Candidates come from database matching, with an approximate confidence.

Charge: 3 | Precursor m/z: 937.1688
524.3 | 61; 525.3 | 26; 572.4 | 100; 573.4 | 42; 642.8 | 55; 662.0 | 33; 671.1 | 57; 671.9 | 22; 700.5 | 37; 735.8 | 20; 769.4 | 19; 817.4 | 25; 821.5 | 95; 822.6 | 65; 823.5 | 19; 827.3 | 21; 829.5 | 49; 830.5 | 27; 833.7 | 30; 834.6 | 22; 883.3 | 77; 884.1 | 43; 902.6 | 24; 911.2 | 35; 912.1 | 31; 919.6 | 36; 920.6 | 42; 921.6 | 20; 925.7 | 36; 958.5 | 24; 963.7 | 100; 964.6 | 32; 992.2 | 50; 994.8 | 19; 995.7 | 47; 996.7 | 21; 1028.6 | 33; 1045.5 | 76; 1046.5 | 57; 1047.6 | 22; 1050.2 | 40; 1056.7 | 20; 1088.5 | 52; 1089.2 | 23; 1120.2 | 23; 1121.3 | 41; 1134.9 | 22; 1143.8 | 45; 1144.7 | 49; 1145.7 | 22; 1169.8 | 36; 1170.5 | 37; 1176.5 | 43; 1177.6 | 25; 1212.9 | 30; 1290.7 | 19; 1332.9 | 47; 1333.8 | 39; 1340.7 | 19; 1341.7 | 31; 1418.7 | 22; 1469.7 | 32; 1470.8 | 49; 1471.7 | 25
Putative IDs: {"VPEVVPVTPPPVEEPVVSEEQPATGVK": "90%"}
Error: +1.7 ppm
Explained intensity: 43%
Backbone bonds with an ion: 8 of 26
Observed mass: 2808.485 Da
Peak annotations: b5 524.3, b5 iso1 525.3, y6 572.4, y6 iso1 573.4, b13-H2O^2 or y13-H2O^2 662.0, b13^2 or y13^2 671.1, y7 700.5, b14^2 or y14^2 735.8, b8 821.5, b8 iso1 822.6, y8 829.5, y8 iso1 830.5, b16^2 833.7, b17^2 883.3, y9 958.5, y10 1045.5, y10 iso1 1046.5, y22^2 1143.8, y11 1144.7, y11 iso1 1145.7, y13 or b13 1340.7, y14 or b14 1469.7

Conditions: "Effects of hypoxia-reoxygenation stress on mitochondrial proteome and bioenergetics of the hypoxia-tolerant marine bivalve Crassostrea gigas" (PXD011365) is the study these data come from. The sample was sourced from Magallana gigas. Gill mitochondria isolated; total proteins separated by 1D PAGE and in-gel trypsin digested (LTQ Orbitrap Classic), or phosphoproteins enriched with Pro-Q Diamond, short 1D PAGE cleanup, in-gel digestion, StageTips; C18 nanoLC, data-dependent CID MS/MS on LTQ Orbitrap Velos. The proteins underwent trypsin digestion. MS2 resolution: low (0.5 m/z tolerance).